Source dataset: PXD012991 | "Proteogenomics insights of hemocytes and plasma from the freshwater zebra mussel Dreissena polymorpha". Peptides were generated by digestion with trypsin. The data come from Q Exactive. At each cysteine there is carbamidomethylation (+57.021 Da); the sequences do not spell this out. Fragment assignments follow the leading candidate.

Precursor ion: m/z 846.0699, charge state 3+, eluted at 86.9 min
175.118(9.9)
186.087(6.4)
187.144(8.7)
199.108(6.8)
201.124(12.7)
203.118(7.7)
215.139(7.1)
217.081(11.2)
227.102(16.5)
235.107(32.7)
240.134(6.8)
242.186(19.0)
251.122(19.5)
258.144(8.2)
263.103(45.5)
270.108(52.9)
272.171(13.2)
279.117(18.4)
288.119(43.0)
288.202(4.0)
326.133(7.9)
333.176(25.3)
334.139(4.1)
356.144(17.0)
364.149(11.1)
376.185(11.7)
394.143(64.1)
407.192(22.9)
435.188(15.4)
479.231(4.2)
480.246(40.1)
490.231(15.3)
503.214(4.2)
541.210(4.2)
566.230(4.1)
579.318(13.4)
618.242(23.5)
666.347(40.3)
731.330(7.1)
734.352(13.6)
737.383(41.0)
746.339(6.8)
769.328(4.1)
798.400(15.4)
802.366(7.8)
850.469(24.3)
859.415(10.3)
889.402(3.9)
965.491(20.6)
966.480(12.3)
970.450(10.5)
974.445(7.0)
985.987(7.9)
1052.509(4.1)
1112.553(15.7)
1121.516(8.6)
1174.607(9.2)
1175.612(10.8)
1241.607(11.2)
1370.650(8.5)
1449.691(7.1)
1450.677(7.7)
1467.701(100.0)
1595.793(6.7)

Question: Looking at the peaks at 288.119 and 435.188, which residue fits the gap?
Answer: Observed 147.069, residue mass 147.068, matched to phenylalanine (F).

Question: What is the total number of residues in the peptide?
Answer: Its length is 22 residues.

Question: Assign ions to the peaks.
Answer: 333.176 = y3 +GEK, 480.246 = y4 +F, 579.318 = y5 +V, 666.347 = y6 +S, 737.383 = y7 +A, 850.469 = y8 +L, 965.491 = y9 +D, 1112.553 = y10 +F, 1241.607 = y11 +E, 1370.650 = y12 +E, 1467.701 = y13 +P, 734.352 = y13++, 1595.793 = y14 +K, 798.400 = y14++, 985.987 = y17++ +FDL, 288.119 = b3 +ATD, 435.188 = b4 +F, 566.230 = b5 +M, 258.144 = y2-H2O, 1449.691 = y13-H2O, 1450.677 = y13-NH3, 270.108 = b3-H2O, 970.450 = b17-H2O++, 407.192 = a4, 199.108 = int(PE-CO), 217.081 = int(TD), 227.102 = int(PE), 235.107 = int(DF-CO), 242.186 = int(LK), 251.122 = int(FM-CO), 263.103 = int(DF), 279.117 = int(FM), 334.139 = int(FGE), 356.144 = int(PEE), 364.149 = int(TDF), 376.185 = int(FDL), 394.143 = int(DFM), 503.214 = int(PEEF), 541.210 = int(DFMF), 618.242 = int(PEEFD)

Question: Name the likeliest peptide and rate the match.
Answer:
#1 ATDFMFDLKPEEFDLASVFGEK - 0.99

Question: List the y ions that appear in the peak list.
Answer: y3, y4, y5, y6, y7, y8, y9, y10, y11, y12, y13, y14 and y17.

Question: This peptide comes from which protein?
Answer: EF-hand domain-containing protein (DPMN_034142, A0A9D4M6Z6), residues 337 to 358.